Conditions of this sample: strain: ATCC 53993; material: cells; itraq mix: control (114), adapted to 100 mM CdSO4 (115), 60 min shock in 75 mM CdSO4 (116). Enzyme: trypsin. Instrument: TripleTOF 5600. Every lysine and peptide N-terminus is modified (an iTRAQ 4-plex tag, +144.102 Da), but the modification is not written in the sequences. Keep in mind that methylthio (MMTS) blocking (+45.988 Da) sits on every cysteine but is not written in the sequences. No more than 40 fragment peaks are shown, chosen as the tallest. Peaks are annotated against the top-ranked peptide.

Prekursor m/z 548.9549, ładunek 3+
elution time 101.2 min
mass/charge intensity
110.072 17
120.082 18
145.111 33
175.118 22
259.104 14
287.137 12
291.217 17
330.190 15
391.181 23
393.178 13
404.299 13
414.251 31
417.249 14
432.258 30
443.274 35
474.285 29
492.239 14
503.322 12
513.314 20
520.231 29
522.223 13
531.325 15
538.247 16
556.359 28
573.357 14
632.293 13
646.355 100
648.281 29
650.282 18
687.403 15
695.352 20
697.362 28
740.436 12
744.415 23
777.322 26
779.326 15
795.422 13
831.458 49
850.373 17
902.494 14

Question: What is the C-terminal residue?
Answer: Arginine (R)

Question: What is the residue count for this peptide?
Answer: It has 14 residues.

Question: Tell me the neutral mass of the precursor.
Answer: 1643.843 Da [(m/z − 1.00728) × 3].

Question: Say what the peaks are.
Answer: 175.118 -> y1 +R, 474.285 -> y3 +LW, 573.357 -> y4 +V, 687.403 -> y5 +N, 744.415 -> y6 +G, 831.458 -> y7 +S, 902.494 -> y8 +A, 432.258 -> b3 +ISS, 531.325 -> b4 +V, 646.355 -> b5 +D, 414.251 -> b3-H2O, 513.314 -> b4-H2O, 259.104 -> int SGN, 145.111 -> cleaved tag

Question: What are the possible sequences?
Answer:
  ISSVDPASGNVLWR 0.90

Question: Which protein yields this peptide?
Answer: Outer membrane protein assembly factor BamB (bamB, B7JC33), residues 304 to 317.

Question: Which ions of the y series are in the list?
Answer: y1, y3, y4, y5, y6, y7 and y8.

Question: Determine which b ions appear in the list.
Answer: b3, b4 and b5.

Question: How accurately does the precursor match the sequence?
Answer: The computed m/z is 548.9657; the error is therefore -19.7 ppm.